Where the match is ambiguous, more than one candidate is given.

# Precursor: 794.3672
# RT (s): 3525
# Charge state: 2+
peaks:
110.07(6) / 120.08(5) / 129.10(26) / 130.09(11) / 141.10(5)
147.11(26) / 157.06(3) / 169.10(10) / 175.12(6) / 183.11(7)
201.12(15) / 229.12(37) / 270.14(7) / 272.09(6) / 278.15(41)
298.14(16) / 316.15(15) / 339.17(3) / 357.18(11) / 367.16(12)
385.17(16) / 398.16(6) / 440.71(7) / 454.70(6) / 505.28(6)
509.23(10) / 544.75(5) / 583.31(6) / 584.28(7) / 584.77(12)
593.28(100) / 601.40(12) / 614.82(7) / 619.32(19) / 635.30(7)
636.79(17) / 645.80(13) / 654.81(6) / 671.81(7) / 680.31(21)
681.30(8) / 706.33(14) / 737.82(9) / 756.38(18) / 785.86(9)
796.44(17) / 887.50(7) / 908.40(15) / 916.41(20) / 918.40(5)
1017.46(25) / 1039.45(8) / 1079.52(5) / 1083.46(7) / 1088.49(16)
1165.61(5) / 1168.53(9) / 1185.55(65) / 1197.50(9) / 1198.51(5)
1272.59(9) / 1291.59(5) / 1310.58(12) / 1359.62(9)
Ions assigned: {"y1": 147.11, "y2": 278.15, "y4": 505.28, "y5": 619.32, "y6": 756.38, "y7": 916.41, "y8": 1017.46, "y8^2+": 509.23, "y9": 1088.49, "y9^2+": 544.75, "y10": 1185.55, "y10^2+": 593.28, "y11": 1272.59, "y11^2+": 636.79, "y12": 1359.62, "y12^2+": 680.31, "y13^2+": 737.82, "b2": 229.12, "b3": 316.15, "b10": 1083.46, "b11": 1197.50, "b12": 1310.58, "y1-H2O": 129.10, "y1-NH3": 130.09, "y10-NH3": 1168.53, "y10-H2O^2+": 584.28, "y10-NH3^2+": 584.77, "y12-NH3^2+": 671.81, "b3-H2O": 298.14, "b4-H2O": 385.17, "a2": 201.12, "p-NH3^2+": 785.86, "int(PA-CO)": 141.10, "int(PA)": 169.10, "int(PAT)": 270.14, "int(SPAT)": 357.18, "Imm-H": 110.07}
Best match: LDSSPATC(+57.02)HNNIMK
Probability: 0.99
Mods: carbamidomethylation on C8
Chemical formula: C64H106N20O23S2
Calculated monoisotopic mass: 1586.7181 Da
Precursor mass error: +1.1 ppm
Taxon: Homo sapiens
Observed mass: 1586.720 Da

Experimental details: The sample was prepared from Homo sapiens. Sample conditions: material: peripheral blood mononuclear cell nuclear extract; treatment: none (nuclear proteome); extract: nuclear extract, FASP digest; method: label-free, SAX fractionation; fraction: SAX pH 11. Fragment ions were generated by HCD.